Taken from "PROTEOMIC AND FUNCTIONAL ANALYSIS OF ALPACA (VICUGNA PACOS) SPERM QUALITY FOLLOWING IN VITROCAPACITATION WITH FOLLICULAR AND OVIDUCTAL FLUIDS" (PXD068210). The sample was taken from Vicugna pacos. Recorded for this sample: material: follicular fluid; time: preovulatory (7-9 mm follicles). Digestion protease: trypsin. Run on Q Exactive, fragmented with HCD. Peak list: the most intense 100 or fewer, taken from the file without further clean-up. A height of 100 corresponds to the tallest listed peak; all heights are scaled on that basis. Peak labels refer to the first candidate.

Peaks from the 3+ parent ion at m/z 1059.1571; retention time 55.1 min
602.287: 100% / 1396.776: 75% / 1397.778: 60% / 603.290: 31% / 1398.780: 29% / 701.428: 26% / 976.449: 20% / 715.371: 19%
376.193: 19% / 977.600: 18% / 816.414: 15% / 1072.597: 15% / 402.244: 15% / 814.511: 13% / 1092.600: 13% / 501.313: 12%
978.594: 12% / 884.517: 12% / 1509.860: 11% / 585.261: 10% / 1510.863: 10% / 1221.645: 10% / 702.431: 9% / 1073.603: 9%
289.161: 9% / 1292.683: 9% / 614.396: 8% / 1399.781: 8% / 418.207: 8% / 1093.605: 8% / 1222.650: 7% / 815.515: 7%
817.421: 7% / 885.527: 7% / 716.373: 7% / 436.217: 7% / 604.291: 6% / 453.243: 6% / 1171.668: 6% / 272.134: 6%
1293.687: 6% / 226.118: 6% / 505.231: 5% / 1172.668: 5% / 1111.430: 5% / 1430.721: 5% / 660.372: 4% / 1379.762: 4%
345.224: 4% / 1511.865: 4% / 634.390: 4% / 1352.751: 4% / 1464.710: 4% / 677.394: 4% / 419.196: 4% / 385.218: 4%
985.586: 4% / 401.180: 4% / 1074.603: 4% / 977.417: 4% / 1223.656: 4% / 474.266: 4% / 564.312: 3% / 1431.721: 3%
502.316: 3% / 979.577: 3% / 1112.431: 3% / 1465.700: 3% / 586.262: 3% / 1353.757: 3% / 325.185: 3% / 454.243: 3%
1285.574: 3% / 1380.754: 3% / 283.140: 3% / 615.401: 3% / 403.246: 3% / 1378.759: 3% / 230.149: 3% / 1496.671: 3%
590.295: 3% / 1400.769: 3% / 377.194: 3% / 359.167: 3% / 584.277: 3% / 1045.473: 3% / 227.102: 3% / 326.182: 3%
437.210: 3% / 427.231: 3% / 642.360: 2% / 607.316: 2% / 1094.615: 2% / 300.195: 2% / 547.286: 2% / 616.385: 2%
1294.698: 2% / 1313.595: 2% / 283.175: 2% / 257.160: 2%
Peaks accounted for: a3+ = 230.149 | y2-NH3+ = 272.134 | y2+ = 289.161 | int(SN(+0.98)R) = 359.167 | y3-NH3+ = 385.218 | y3+ = 402.244 | y3+ isotope = 403.246 | y4+ = 501.313 | y4+ isotope = 502.316 | int(PESN(+0.98)R) = 585.261 | int(PESN(+0.98)R) isotope = 586.262 | y5+ = 614.396 | y5+ isotope = 615.401 | y6+ = 701.428 | y6+ isotope = 702.431 | y7+ = 814.511 | y7+ isotope = 815.515 | b17++ = 977.417 | y9+ = 1092.600 | y9+ isotope = 1093.605 | y9+ 2nd isotope = 1094.615 | y10+ = 1221.645 | y10+ isotope = 1222.650 | y10+ 2nd isotope = 1223.656 | y11+ = 1292.683 | y11+ isotope = 1293.687 | y11+ 2nd isotope = 1294.698
Ranking: {"VGTKC(+57.02)C(+57.02)TLPESN(+0.98)RMSC(+57.02)AEDYLSLVLNR selected as M+1": "85%"}
Mods: carbamidomethylation on C5, carbamidomethylation on C6, deamidation on N12 and carbamidomethylation on C16
Formula: C130H216N38O46S4
Intensity explained: 23%